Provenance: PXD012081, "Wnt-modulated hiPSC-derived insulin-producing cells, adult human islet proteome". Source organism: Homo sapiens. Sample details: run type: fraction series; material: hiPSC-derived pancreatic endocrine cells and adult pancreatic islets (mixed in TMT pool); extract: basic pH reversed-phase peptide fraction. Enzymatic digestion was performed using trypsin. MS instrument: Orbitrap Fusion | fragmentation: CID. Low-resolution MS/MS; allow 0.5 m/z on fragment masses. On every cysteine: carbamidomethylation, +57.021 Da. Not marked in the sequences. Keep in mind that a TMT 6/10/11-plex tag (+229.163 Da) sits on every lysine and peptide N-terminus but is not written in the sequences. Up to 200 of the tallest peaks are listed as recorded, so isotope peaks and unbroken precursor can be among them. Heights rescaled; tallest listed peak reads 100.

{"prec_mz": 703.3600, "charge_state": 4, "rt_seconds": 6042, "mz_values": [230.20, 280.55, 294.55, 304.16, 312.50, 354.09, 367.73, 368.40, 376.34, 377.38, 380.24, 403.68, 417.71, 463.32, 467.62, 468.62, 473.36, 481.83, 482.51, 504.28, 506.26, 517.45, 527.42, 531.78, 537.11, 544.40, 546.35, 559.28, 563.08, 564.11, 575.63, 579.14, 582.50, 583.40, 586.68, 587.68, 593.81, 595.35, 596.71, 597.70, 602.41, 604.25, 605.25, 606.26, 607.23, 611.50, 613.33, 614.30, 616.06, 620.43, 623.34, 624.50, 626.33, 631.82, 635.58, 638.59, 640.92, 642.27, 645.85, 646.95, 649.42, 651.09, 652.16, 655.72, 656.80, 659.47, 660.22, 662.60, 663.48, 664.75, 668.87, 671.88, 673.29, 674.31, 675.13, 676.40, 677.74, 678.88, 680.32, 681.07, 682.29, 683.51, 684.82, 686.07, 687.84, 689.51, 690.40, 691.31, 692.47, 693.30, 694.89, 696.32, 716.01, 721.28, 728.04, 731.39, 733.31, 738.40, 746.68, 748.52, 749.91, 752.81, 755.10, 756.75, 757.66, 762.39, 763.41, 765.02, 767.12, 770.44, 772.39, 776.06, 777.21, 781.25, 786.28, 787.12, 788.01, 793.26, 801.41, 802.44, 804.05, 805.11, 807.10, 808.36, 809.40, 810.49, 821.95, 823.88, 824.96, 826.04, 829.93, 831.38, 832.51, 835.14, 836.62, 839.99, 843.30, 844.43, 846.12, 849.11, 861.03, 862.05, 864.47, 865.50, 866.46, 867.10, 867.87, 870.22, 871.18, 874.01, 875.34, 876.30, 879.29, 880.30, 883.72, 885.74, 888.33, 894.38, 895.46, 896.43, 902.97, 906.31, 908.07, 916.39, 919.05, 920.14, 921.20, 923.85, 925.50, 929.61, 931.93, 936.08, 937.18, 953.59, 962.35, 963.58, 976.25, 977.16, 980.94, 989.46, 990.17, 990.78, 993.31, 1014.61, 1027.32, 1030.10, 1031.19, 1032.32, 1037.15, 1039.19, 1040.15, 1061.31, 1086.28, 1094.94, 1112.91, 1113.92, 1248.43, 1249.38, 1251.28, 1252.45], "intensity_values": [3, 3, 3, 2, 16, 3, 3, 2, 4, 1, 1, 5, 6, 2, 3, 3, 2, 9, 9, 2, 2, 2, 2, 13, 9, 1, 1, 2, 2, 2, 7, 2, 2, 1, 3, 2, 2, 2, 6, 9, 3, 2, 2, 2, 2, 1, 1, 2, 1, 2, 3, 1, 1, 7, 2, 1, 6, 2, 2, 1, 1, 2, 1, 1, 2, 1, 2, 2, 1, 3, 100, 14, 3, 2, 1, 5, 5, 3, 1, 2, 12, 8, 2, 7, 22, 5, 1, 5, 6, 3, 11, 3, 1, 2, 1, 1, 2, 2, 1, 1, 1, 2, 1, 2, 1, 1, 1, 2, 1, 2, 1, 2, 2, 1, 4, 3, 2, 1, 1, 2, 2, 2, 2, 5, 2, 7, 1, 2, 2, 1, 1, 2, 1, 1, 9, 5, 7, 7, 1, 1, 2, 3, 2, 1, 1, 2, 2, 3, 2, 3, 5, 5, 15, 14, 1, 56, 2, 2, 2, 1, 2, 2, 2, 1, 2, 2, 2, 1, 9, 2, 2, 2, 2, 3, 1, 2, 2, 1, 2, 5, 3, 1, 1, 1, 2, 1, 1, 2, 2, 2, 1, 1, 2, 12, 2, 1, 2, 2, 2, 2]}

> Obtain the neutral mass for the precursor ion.
Evaluating 4 × (m/z − 1.00728) gives 2809.411 Da.

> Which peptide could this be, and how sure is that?
KFVEVMSEYNATQSDYRER
Estimated confidence: 0.99

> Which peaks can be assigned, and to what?
623.34	y4
312.50	y4^2+
953.59	y7
989.46	y16^2+
481.83	b4^2+
531.78	b5^2+
879.29	b11^2+
1094.94	b15^2+
836.62	b17^3+
624.50	y4 13C

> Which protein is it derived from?
Syntaxin-1A (STX1A, Q16623), residues 126 to 144.

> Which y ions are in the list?
y4, y7 and y16.